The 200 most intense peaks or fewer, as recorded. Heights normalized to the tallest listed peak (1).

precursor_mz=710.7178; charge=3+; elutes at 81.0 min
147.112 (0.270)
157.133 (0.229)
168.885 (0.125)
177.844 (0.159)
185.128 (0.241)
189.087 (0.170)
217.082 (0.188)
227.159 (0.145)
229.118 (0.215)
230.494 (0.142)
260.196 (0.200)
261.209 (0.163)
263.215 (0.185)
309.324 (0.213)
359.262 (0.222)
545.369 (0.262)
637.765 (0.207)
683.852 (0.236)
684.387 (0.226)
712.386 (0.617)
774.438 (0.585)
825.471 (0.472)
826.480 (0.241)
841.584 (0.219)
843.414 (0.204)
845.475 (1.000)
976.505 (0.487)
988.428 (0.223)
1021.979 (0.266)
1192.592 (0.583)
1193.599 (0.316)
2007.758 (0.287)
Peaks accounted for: y1 at 147.11, a2 at 157.13, b2 at 185.13, internal SE-CO at 189.09, internal SE at 217.08, internal VE at 229.12, y2 at 260.20, y3 at 359.26, y5 at 545.37, a7 at 684.39, b7 at 712.39, y7 at 774.44, b8 at 825.47, b8 13C at 826.48, y8 at 845.48, y9 at 976.51, y11 at 1192.59, y11 13C at 1193.60
Rank 1: LAEGIVELISEMANDSVVIK (confidence 99%)
Precursor mass error: +1.2 ppm
Matched intensity: 70%
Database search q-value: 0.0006
Protein match: phosphoenolpyruvate--glycerone phosphotransferase (HMP0721_1338, E6MH53)
Position in protein: 14-33
Measured neutral mass: 2129.132 Da
Stretches of unproven order: L1-A2, E3-E7, S10-E11, N14-D15, S16-V17

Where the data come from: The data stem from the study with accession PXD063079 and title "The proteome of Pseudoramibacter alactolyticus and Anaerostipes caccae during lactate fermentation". The study covers Anaerostipes caccae and Pseudoramibacter alactolyticus. Conditions of this sample: material: cells; time: mid-exponential phase. Enzyme: trypsin. Mass spectrometer: Q Exactive. Fragmentation method: HCD.